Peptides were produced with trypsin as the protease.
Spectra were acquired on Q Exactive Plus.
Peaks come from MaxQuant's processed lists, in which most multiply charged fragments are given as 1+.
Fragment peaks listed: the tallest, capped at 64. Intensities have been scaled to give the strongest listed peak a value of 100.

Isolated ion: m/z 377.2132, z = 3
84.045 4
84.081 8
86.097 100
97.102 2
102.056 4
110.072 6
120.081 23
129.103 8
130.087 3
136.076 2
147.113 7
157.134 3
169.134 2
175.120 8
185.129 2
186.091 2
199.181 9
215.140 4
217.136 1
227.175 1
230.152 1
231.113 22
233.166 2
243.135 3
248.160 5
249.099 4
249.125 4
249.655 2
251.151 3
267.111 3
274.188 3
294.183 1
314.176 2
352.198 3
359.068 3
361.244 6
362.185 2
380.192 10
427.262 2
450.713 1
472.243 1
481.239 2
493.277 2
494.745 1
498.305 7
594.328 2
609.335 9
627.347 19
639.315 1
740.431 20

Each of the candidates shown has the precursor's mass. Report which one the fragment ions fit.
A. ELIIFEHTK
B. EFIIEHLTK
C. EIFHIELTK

B fits best. Matched fragment ions of the b and y series: 3 for A, 9 for B and 5 for C.

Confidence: near certain
Assigned peaks: 147.113 (y1) | 248.160 (y2) | 361.244 (y3) | 498.305 (y4) | 249.655 (y4^2) | 627.347 (y5) | 314.176 (y5^2) | 740.431 (y6) | 427.262 (y7^2) | 129.103 (y1-H2O) | 130.087 (y1-NH3) | 230.152 (y2-H2O) | 609.335 (y5-H2O) | 102.056 (a1) | 249.125 (a2) | 199.181 (int II-CO) | 215.140 (int LT) | 227.175 (int II) | 243.135 (int IE) | 249.099 (int EH-H2O) | 251.151 (int HL) | 267.111 (int EH) | 352.198 (int HLT) | 362.185 (int IEH-H2O) | 380.192 (int IEH) | 481.239 (int EHLT) | 493.277 (int IIEH) | 84.045 (immonium E-H2O) | 84.081 (immonium K-NH3) | 86.097 (immonium L/I) | 110.072 (immonium H) | 120.081 (immonium F)